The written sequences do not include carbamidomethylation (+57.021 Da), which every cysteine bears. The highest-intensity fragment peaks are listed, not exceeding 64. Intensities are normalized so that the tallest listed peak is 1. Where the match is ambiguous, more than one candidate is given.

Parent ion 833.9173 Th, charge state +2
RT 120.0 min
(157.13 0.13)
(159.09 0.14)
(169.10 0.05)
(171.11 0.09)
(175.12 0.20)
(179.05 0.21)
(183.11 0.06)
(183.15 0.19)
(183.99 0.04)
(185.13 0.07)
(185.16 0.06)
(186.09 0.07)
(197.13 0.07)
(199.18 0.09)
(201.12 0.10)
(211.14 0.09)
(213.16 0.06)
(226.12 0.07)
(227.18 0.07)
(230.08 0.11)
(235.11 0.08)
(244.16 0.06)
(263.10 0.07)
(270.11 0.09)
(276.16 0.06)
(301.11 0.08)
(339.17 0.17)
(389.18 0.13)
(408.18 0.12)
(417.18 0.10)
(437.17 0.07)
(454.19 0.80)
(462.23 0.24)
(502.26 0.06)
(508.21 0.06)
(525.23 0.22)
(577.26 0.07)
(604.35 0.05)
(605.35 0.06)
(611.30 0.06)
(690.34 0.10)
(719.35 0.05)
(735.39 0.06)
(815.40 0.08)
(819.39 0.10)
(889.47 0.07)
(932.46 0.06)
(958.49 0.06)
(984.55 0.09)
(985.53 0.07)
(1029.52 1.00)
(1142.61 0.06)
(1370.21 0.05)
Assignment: [Gln->pyro-Glu]-QLNDALPIEIDGETR
Est. probability: 0.99
Alternatives: nothing close
Calculated monoisotopic mass: 1665.8210 Da | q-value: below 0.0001 | From protein: Uncharacterized protein (Rmet_4753, Q1LE11) | Protein's organism: Cupriavidus metallidurans | Neutral mass: 1665.820 Da | Residues whose order the peaks leave open: Q1-N3, G12-E13
Explained peaks:
(157.13 0.13) (internal-AL-CO)
(159.09 0.14) (?)
(169.10 0.05) (?)
(171.11 0.09) (?)
(175.12 0.20) (y1)
(179.05 0.21) (?)
(183.11 0.06) (?)
(183.15 0.19) (internal-LP-CO)
(183.99 0.04) (?)
(185.13 0.07) (internal-AL)
(185.16 0.06) (?)
(186.09 0.07) (?)
(197.13 0.07) (a2)
(199.18 0.09) (?)
(201.12 0.10) (?)
(211.14 0.09) (internal-LP)
(213.16 0.06) (?)
(226.12 0.07) (?)
(227.18 0.07) (?)
(230.08 0.11) (internal-ND)
(235.11 0.08) (?)
(244.16 0.06) (?)
(263.10 0.07) (?)
(270.11 0.09) (?)
(276.16 0.06) (y2)
(301.11 0.08) (internal-NDA)
(339.17 0.17) (b3)
(389.18 0.13) (?)
(408.18 0.12) (?)
(417.18 0.10) (?)
(437.17 0.07) (b4-NH3)
(454.19 0.80) (b4)
(462.23 0.24) (y4)
(502.26 0.06) (?)
(508.21 0.06) (b5-NH3)
(525.23 0.22) (b5)
(577.26 0.07) (y5)
(604.35 0.05) (?)
(605.35 0.06) (?)
(611.30 0.06) (?)
(690.34 0.10) (y6)
(719.35 0.05) (?)
(735.39 0.06) (?)
(815.40 0.08) (?)
(819.39 0.10) (y7)
(889.47 0.07) (?)
(932.46 0.06) (y8)
(958.49 0.06) (?)
(984.55 0.09) (?)
(985.53 0.07) (?)
(1029.52 1.00) (y9)
(1142.61 0.06) (y10)
(1370.21 0.05) (?)

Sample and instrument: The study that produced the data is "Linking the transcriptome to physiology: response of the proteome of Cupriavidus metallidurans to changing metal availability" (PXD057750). The sample comes from Cupriavidus metallidurans CH34. Recorded for this sample: medium: Tris-buffered mineral salt medium with sodium gluconate. The proteins had been digested by trypsin. The spectra come from Orbitrap Exploris 480, and fragmentation was by HCD.